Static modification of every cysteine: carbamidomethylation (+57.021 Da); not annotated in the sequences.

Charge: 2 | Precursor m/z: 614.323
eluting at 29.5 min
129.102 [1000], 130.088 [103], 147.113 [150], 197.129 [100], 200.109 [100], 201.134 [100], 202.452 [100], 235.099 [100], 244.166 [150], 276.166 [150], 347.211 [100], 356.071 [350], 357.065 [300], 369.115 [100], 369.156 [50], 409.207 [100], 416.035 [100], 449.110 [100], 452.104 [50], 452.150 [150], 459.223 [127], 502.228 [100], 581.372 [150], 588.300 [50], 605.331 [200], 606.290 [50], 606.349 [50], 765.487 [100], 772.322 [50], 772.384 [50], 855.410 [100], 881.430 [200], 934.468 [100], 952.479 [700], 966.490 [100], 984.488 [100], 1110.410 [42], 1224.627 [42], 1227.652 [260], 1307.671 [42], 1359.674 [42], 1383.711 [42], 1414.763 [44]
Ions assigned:
m/z 129.102: y1-18
m/z 130.088: y1-17
m/z 147.113: y1
m/z 276.166: b2
m/z 347.211: b3
m/z 409.207: y3
m/z 459.223: b4-17
m/z 588.300: y5-17
m/z 605.331: y5
m/z 606.290: b5-17
m/z 881.430: y7
m/z 934.468: y8-18
m/z 952.479: y8
m/z 966.490: b8
Proposed sequence: FKAEFPVFDK
Assignment confidence: confident, 99%
Theoretical neutral mass: 1226.6336 Da
Explained intensity: 51%
Bonds covered: 6 of 9
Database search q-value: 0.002
Protein: Glutathione peroxidase (LOC101488996, A0A1S2YEV0)
Protein positions: 167-176
Protein's organism: Cicer arietinum
Precursor neutral mass: 1226.631 Da
Order taken from the database: F1-K2, E4-F5, P6-V7

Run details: Sample: Cicer arietinum. Phosphoproteome study of chickpea seeds across three sequential developmental phases (nutrient synthesis, accumulation and utilization), spanning the photoheterotrophic developing seed to mature and germinating seeds. TiO2-enriched phosphopeptides from each phase were analysed in triplicate. The proteins underwent trypsin digestion. MS instrument: TripleTOF 6600.